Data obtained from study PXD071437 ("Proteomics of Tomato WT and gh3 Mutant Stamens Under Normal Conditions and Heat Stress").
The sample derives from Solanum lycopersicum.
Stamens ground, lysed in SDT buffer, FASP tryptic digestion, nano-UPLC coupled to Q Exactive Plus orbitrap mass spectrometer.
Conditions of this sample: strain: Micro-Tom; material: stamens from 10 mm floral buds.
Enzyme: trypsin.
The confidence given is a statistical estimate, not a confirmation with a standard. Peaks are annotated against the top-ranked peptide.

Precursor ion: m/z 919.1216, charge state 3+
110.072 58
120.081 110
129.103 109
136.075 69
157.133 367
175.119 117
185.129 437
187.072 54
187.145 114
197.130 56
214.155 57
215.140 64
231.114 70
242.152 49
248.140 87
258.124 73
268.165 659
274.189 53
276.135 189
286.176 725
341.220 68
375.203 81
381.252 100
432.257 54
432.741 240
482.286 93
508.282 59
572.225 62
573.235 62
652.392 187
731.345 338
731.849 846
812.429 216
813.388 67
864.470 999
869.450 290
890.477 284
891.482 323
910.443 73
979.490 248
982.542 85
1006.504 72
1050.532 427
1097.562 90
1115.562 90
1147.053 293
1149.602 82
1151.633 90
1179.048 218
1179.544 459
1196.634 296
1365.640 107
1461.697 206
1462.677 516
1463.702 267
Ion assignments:
  175.119 y1
  274.189 y2
  482.286 y4
  652.392 y6
  864.470 y8
  432.741 y8++
  979.490 y9
  1050.532 y10
  1149.602 y11
  1179.048 y22++
  185.129 b2
  286.176 b3
  375.203 y7-H2O++
  1147.053 y22-CH4SO++
  268.165 b3-H2O
  381.252 b4-H2O
  157.133 a2
  187.072 internal GE
  187.145 internal IT-CO
  197.130 internal IT-H2O
  215.140 internal IT
  110.072 H immonium
  1179.544 y22++ isotope
Candidates, best first:
#1 AITLPGIGEIMDM(ox)M(ox)TVADPDAVHAVR | unlikely
#2 AITLPGIGEIM(ox)DMM(ox)TVADPDAVHAVR | unlikely
#3 AITLPGIGEIM(ox)DM(ox)MTVADPDAVHAVR | unlikely
Same sequence; the site is what is uncertain.
Source protein: Peptidase M1 alanyl aminopeptidase C-terminal domain-containing protein (A0A3Q7HW79) | Position in protein: 240-265 | Protein's organism: Solanum lycopersicum | Precursor neutral mass: 2754.343 Da